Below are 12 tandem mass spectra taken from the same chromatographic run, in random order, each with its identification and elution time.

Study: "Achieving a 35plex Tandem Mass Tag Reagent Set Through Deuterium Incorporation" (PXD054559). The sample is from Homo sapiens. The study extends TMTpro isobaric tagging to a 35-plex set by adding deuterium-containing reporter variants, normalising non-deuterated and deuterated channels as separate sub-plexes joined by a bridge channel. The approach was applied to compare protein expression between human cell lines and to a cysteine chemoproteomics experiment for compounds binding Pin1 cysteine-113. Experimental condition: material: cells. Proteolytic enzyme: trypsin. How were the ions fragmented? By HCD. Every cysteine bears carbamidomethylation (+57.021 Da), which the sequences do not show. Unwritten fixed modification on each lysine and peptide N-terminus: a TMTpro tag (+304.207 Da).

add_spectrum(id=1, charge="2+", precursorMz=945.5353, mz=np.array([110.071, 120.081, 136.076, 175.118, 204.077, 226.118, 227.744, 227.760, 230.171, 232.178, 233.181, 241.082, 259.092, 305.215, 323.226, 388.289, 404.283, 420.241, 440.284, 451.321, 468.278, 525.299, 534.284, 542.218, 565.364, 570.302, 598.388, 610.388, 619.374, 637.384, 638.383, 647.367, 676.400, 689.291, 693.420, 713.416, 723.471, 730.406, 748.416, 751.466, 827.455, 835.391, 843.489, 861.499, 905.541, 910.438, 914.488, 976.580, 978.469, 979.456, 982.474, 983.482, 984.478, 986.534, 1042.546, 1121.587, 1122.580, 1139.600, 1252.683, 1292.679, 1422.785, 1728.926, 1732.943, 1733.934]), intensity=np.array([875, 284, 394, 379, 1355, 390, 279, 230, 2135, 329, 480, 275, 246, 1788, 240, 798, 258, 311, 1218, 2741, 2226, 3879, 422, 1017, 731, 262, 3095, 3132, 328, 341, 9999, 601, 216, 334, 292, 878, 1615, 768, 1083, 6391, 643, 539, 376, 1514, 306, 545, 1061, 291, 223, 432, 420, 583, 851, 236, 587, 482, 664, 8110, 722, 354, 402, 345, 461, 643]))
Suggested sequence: YGLIPGASNDFK - 99%
Matched peaks: {"imm(F)": 120.081, "imm(Y)": 136.076, "int. PGA": 226.118, "cleaved tag": 305.215, "a1": 440.284, "y1": 451.321, "b1": 468.278, "b2": 525.299, "int. PGASND": 542.218, "y8^2": 570.302, "y2": 598.388, "a3": 610.388, "b3": 638.383, "y3": 713.416, "a4": 723.471, "b4": 751.466, "y4": 827.455, "b6": 905.541, "y5": 914.488, "b7": 976.580, "y7": 1042.546, "y8-H2O": 1121.587, "y8-NH3": 1122.580, "y8": 1139.600, "y9": 1252.683, "b10": 1292.679, "y11": 1422.785}
RT (min): 67.6

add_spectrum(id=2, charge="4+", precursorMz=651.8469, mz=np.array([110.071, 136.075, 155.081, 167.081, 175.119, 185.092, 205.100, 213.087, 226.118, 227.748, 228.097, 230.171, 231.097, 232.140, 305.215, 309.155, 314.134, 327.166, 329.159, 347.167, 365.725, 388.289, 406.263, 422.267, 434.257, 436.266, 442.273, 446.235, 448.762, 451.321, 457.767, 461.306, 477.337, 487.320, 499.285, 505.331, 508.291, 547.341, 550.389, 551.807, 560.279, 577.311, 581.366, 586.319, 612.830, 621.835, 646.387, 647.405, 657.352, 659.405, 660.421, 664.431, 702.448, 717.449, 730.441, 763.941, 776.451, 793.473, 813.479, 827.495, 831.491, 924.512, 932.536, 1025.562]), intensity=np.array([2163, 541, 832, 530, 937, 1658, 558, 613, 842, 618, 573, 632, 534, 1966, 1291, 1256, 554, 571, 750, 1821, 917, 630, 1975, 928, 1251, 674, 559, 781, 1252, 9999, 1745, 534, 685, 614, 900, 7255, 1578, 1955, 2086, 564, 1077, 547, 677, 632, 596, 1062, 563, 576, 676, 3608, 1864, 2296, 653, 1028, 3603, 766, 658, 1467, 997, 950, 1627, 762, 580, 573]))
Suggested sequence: TVPGATTTSSAATETMENVK - 99%
Matched peaks: {"int. PG": 155.081, "int. TE-H2O": 213.087, "int. PGA": 226.118, "int. TE": 231.097, "cleaved tag": 305.215, "int. PGAT": 327.166, "b1": 406.263, "y1": 451.321, "a2": 477.337, "b2-H2O": 487.320, "b2": 505.331, "y2": 550.389, "y3-NH3": 647.405, "b4": 659.405, "y3": 664.431, "a5": 702.448, "b5": 730.441, "y4-NH3": 776.451, "y4": 793.473, "b6-H2O": 813.479, "b6": 831.491, "y5": 924.512, "b7": 932.536, "y6": 1025.562}
RT (min): 50.1

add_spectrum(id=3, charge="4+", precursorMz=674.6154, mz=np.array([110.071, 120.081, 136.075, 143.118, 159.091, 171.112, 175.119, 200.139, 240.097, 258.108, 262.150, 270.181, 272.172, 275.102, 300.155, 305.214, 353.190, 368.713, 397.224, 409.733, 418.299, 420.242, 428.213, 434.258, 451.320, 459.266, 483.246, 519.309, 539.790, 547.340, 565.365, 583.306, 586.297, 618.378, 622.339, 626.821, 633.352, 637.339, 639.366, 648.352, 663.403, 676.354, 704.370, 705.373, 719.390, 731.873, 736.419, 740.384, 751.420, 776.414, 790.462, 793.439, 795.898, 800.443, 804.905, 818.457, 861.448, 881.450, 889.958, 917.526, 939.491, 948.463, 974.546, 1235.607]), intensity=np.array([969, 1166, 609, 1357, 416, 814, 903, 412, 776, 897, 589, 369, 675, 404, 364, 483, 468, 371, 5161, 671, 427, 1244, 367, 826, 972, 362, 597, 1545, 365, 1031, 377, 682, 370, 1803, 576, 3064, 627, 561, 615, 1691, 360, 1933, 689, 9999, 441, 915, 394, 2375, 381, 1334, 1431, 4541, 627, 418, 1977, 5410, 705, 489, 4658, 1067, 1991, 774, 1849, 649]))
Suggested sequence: DVEGIVGLEQVSSLGDGPPGGRPR - 99%
Matched peaks: {"int. GI-CO": 143.118, "int. GI": 171.112, "y1": 175.119, "int. EQ-H2O": 240.097, "int. EQ": 258.108, "int. GIV": 270.181, "y2": 272.172, "int. EGI": 300.155, "cleaved tag": 305.214, "y7^2": 368.713, "y8^2": 397.224, "b1": 420.242, "int. GLEQ": 428.213, "y10^2": 483.246, "b2": 519.309, "y11^2": 539.790, "y12^2": 583.306, "y6-NH3": 622.339, "y13^2": 626.821, "y6": 639.366, "b3": 648.352, "y14^2": 676.354, "b4": 705.373, "y7-NH3": 719.390, "y15-NH3^2": 731.873, "y7": 736.419, "y15^2": 740.384, "y8-NH3": 776.414, "a5": 790.462, "y8": 793.439, "y16-H2O^2": 795.898, "b5-H2O": 800.443, "y16^2": 804.905, "b5": 818.457, "y17^2": 861.448, "y18-NH3^2": 881.450, "y18^2": 889.958, "b6": 917.526, "y19^2": 939.491, "y10-NH3": 948.463, "b7": 974.546, "y13-NH3": 1235.607}
RT (min): 71.3

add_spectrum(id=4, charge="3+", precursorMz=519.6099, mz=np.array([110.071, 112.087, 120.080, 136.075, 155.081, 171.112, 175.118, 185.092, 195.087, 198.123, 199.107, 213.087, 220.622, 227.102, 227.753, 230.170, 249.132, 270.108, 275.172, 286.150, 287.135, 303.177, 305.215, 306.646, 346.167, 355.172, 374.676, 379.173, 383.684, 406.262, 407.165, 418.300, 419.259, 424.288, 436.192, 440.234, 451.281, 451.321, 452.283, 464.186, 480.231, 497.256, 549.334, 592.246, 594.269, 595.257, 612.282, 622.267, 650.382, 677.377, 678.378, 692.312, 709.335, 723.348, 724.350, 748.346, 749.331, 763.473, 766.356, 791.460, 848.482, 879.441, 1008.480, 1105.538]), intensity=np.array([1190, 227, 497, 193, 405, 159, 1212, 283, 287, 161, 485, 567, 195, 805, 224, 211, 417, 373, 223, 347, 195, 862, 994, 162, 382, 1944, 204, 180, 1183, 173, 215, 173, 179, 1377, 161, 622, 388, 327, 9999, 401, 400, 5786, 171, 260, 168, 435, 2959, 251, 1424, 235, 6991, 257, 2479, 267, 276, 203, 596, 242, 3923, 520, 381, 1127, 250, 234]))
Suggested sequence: FPELGPDGHQR - 99%
Matched peaks: {"imm(H)": 110.071, "imm(R-NH3)": 112.087, "imm(F)": 120.080, "int. GP": 155.081, "int. LG": 171.112, "y1": 175.118, "int. PD-CO": 185.092, "int. GH": 195.087, "int. PE-CO": 199.107, "int. PD": 213.087, "y3^2": 220.622, "int. PE": 227.102, "y4^2": 249.132, "int. GPD": 270.108, "y2-NH3": 286.150, "y2": 303.177, "cleaved tag": 305.215, "y5^2": 306.646, "y6-H2O^2": 346.167, "y6^2": 355.172, "y7-H2O^2": 374.676, "y7^2": 383.684, "int. PDGH": 407.165, "a1": 424.288, "y3": 440.234, "b1": 452.283, "y4-NH3": 480.231, "y4": 497.256, "b2": 549.334, "y5-H2O": 594.269, "y5-NH3": 595.257, "y5": 612.282, "a3": 650.382, "b3": 678.378, "y6-NH3": 692.312, "y6": 709.335, "y7-H2O": 748.346, "y7-NH3": 749.331, "y7": 766.356, "b4": 791.460, "b5": 848.482, "y8": 879.441, "y9": 1008.480, "y10": 1105.538}
RT (min): 34.7

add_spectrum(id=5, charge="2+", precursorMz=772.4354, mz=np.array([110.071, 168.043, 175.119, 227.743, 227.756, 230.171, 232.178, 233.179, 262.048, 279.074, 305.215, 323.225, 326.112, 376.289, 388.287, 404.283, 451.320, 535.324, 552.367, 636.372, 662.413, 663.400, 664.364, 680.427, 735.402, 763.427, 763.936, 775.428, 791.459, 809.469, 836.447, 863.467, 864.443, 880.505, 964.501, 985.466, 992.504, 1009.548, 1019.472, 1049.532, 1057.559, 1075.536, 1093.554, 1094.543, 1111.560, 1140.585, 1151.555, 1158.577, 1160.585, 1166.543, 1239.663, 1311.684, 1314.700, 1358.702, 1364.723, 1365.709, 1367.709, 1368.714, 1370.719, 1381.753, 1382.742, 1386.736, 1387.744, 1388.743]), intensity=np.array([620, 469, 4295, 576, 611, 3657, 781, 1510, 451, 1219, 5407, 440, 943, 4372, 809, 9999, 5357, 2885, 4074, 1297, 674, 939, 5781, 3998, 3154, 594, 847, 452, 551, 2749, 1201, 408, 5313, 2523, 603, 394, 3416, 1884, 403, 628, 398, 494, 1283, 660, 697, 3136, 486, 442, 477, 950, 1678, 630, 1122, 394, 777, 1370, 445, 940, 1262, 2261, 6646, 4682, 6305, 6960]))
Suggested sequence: VMEAEQTK - 99%
Matched peaks: {"cleaved tag": 305.215, "a1": 376.289, "b1": 404.283, "y1": 451.320, "b2": 535.324, "y2": 552.367, "a3": 636.372, "y3-H2O": 662.413, "y3-NH3": 663.400, "b3": 664.364, "y3": 680.427, "b4": 735.402, "precursor-H2O^2": 763.427, "y4-H2O": 791.459, "y4": 809.469, "a5": 836.447, "b5": 864.443, "y5": 880.505, "b6": 992.504, "y6": 1009.548, "b7-H2O": 1075.536, "b7": 1093.554, "y7": 1140.585}
RT (min): 26.2

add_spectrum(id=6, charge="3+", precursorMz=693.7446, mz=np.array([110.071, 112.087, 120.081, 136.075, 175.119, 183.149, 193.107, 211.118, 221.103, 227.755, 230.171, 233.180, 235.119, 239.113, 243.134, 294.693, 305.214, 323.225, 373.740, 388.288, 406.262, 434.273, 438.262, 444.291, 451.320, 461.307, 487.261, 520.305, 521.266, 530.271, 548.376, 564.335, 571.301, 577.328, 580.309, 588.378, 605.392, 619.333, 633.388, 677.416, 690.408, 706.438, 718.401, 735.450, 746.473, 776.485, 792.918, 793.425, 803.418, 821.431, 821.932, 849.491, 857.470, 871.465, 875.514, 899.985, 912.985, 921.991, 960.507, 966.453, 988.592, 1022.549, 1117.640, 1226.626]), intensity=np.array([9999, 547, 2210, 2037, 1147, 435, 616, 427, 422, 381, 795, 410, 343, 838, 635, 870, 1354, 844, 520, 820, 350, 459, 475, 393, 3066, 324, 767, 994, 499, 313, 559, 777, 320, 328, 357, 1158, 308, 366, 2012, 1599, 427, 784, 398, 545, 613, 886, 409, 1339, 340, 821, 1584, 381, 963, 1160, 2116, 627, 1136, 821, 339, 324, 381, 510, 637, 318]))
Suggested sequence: SQILELELNFHK - 99%
Matched peaks: {"imm(H)": 110.071, "imm(F)": 120.081, "int. LE": 243.134, "y2^2": 294.693, "cleaved tag": 305.214, "y1": 451.320, "b2": 520.305, "y2": 588.378, "a3": 605.392, "b3": 633.388, "y3": 735.450, "b4": 746.473, "y4": 849.491, "b5": 875.514, "b6": 988.592, "b7": 1117.640}
RT (min): 80.7

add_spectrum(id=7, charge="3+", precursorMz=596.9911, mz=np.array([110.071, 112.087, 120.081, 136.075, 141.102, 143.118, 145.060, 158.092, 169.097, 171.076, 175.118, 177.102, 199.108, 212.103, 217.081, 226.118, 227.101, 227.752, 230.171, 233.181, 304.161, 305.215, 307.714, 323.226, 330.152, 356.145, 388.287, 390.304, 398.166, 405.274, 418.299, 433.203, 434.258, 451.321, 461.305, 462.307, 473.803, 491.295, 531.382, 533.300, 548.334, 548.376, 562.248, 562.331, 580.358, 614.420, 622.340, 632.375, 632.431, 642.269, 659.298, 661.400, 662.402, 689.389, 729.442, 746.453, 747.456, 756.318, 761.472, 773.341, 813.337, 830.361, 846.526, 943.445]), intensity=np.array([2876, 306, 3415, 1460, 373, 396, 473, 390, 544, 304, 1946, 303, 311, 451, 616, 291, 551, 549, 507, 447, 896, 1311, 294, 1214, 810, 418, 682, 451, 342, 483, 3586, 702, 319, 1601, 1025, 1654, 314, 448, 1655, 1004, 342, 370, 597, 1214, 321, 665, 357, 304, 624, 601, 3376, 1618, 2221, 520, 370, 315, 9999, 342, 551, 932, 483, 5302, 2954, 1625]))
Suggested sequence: IITDVIGNPEEER - 99%
Matched peaks: {"imm(R-NH3)": 112.087, "y1-NH3": 158.092, "y1": 175.118, "int. PE-CO": 199.108, "int. NP": 212.103, "int. TD": 217.081, "int. PE": 227.101, "y2": 304.161, "cleaved tag": 305.215, "y5^2": 330.152, "int. PEE": 356.145, "a1": 390.304, "int. GNPE": 398.166, "b1": 418.299, "y3": 433.203, "b2": 531.382, "y4": 562.248, "b3-H2O": 614.420, "b3": 632.431, "y5-NH3": 642.269, "y5": 659.298, "b4-H2O": 729.442, "b4": 747.456, "y6-NH3": 756.318, "y6": 773.341, "y7-NH3": 813.337, "y7": 830.361, "b5": 846.526, "y8": 943.445}
RT (min): 65.9

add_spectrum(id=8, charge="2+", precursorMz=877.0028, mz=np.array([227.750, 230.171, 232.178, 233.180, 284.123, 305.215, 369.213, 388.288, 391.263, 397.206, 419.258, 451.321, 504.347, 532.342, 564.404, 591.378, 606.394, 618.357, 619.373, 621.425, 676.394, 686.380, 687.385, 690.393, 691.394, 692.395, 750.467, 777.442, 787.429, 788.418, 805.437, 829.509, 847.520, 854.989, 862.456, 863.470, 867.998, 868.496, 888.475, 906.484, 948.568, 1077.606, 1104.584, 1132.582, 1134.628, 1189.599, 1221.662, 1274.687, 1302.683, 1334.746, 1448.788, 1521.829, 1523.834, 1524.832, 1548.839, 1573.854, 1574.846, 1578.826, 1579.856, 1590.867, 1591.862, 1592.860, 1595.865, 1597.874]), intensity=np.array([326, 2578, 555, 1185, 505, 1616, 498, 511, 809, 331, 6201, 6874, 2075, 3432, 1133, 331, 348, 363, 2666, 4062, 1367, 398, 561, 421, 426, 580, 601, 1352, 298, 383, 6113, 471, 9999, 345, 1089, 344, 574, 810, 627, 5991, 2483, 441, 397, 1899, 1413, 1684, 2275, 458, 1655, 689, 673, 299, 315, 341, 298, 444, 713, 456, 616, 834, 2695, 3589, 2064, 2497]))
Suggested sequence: NISGETPEGIK - 99%
Matched peaks: {"int. PEG": 284.123, "cleaved tag": 305.215, "a1": 391.263, "int. PEGI": 397.206, "b1": 419.258, "y1": 451.321, "a2": 504.347, "b2": 532.342, "y2": 564.404, "a3": 591.378, "b3": 619.373, "y3": 621.425, "b4": 676.394, "y4": 750.467, "a5": 777.442, "b5-H2O": 787.429, "b5-NH3": 788.418, "b5": 805.437, "y5-H2O": 829.509, "y5": 847.520, "precursor-H2O^2": 867.998, "precursor-NH3^2": 868.496, "b6-H2O": 888.475, "b6": 906.484, "y6": 948.568, "y7": 1077.606, "a8": 1104.584, "b8": 1132.582, "y8": 1134.628, "b9": 1189.599, "y9": 1221.662, "a10": 1274.687, "b10": 1302.683, "y10": 1334.746}
RT (min): 37.7

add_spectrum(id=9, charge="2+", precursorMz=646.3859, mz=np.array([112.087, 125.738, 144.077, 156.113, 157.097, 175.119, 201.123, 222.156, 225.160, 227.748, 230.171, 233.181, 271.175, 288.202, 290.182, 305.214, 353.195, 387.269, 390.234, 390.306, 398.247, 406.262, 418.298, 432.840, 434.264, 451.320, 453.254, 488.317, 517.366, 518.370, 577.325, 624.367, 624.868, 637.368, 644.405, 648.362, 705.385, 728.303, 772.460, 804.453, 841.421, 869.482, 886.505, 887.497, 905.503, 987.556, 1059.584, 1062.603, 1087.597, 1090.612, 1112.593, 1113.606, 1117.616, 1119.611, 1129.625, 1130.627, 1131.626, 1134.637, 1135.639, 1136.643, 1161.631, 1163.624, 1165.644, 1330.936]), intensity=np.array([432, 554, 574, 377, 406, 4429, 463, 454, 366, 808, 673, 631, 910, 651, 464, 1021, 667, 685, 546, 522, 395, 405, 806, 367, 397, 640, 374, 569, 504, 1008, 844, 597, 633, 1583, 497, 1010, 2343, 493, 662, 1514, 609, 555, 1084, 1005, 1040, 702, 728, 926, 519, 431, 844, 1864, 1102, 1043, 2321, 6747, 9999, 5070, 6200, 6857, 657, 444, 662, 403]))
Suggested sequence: TNGAGVTVLR - 99%
Matched peaks: {"imm(R-NH3)": 112.087, "y1": 175.119, "y2-NH3": 271.175, "y2": 288.202, "cleaved tag": 305.214, "y3": 387.269, "b1": 406.262, "y4": 488.317, "b3": 577.325, "precursor-H2O^2": 637.368, "y6": 644.405, "b4": 648.362, "b5": 705.385, "y8": 772.460, "b6": 804.453, "y9-NH3": 869.482, "y9": 886.505, "b7-H2O": 887.497, "b7": 905.503, "b8-NH3": 987.556}
RT (min): 24.8

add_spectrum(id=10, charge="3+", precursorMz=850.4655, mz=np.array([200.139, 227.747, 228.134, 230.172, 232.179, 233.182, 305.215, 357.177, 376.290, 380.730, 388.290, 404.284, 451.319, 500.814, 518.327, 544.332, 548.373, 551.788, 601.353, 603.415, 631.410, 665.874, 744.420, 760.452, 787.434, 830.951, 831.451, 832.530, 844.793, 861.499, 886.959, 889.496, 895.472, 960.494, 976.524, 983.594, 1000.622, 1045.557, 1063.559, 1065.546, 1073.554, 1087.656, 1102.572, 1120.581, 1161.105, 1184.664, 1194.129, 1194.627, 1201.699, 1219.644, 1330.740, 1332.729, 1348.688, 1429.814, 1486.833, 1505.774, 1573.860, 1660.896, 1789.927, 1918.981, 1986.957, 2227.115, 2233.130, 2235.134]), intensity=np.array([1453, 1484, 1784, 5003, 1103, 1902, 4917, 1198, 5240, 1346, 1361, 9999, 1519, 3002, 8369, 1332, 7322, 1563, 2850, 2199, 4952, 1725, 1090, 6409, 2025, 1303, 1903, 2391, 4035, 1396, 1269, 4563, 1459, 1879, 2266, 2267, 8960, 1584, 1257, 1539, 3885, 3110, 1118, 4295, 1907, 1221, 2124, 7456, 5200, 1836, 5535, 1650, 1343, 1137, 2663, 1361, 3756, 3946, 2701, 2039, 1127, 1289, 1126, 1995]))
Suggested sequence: VNLEESSGVENSPAGARPK - 99%
Matched peaks: {"int. NL-CO": 200.139, "int. NL": 228.134, "cleaved tag": 305.215, "int. NLE": 357.177, "a1": 376.290, "b1": 404.284, "y1": 451.319, "y7^2": 500.814, "b2": 518.327, "y8^2": 544.332, "y2": 548.373, "y9^2": 601.353, "a3": 603.415, "b3": 631.410, "y10^2": 665.874, "b4": 760.452, "y13^2": 787.434, "y14^2": 830.951, "y14^2 13C": 831.451, "y5": 832.530, "precursor-NH3^3": 844.793, "a5": 861.499, "y15-NH3^2": 886.959, "b5": 889.496, "y15^2": 895.472, "b6": 976.524, "y7-NH3": 983.594, "y7": 1000.622, "b7-H2O": 1045.557, "b7": 1063.559, "y18^2": 1073.554, "y8": 1087.656, "b8-H2O": 1102.572, "b8": 1120.581, "y9-NH3": 1184.664, "y9": 1201.699, "b9": 1219.644, "y10": 1330.740, "b10": 1348.688, "y11": 1429.814, "y12": 1486.833, "y13": 1573.860, "y14": 1660.896, "y15": 1789.927, "y16": 1918.981}
RT (min): 35.3

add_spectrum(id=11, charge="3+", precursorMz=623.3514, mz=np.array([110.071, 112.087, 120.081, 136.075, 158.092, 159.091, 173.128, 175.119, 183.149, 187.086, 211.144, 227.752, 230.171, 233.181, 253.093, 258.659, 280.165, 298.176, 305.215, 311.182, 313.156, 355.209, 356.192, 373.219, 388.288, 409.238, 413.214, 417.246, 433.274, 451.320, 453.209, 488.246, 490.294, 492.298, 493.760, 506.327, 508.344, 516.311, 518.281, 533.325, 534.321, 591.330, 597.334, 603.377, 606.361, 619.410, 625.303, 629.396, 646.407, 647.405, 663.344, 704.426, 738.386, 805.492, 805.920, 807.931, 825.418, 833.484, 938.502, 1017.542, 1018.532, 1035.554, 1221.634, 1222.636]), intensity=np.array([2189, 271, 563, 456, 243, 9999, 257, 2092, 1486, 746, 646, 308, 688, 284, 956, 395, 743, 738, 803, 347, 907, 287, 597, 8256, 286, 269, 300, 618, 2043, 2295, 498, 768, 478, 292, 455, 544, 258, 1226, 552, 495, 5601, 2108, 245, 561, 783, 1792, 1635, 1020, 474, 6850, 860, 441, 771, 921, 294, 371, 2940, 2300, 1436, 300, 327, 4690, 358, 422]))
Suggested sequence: QTLWPLSIHDPTR - 99%
Matched peaks: {"imm(H)": 110.071, "imm(R-NH3)": 112.087, "y1-NH3": 158.092, "imm(W)": 159.091, "y1": 175.119, "int. PL-CO": 183.149, "int. PL": 211.144, "int. HD": 253.093, "int. PLS-H2O": 280.165, "int. PLS": 298.176, "cleaved tag": 305.215, "y5^2": 313.156, "y3-H2O": 355.209, "y3-NH3": 356.192, "y3": 373.219, "y7^2": 413.214, "b1": 433.274, "int. SIHD": 453.209, "y4": 488.246, "a2": 506.327, "b2-H2O": 516.311, "y9^2": 518.281, "b2": 534.321, "a3": 619.410, "y5": 625.303, "b3-H2O": 629.396, "b3": 647.405, "int. PLSIHD": 663.344, "y6": 738.386, "a4": 805.492, "y7": 825.418, "b4": 833.484, "y8": 938.502, "y9-H2O": 1017.542, "y9-NH3": 1018.532, "y9": 1035.554, "y10": 1221.634, "y10 13C": 1222.636}
RT (min): 63.7

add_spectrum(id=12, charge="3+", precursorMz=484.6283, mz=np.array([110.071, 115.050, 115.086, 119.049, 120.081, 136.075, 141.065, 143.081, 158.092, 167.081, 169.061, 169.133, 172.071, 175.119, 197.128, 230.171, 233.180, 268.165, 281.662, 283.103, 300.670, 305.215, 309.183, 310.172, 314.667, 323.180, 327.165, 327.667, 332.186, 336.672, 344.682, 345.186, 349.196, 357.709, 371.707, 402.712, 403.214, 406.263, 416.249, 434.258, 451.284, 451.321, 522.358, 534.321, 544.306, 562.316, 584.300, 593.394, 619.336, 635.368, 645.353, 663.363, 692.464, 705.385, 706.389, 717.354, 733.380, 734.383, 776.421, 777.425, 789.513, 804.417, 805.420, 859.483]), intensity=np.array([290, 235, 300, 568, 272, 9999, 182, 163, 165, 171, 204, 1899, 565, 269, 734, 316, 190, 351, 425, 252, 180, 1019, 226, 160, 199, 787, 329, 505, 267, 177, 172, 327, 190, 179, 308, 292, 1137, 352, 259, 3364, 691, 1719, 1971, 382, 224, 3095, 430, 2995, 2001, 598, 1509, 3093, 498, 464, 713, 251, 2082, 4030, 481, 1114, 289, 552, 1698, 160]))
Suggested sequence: EQTPVAAK - 99%
Matched peaks: {"int. PVA": 268.165, "cleaved tag": 305.215, "int. QTP": 327.165, "a1": 406.263, "b1": 434.258, "y1": 451.321, "y2": 522.358, "a2": 534.321, "b2-H2O": 544.306, "b2": 562.316, "y3": 593.394, "a3": 635.368, "b3-H2O": 645.353, "b3": 663.363, "y4": 692.464, "y5": 789.513, "b5": 859.483}
RT (min): 20.2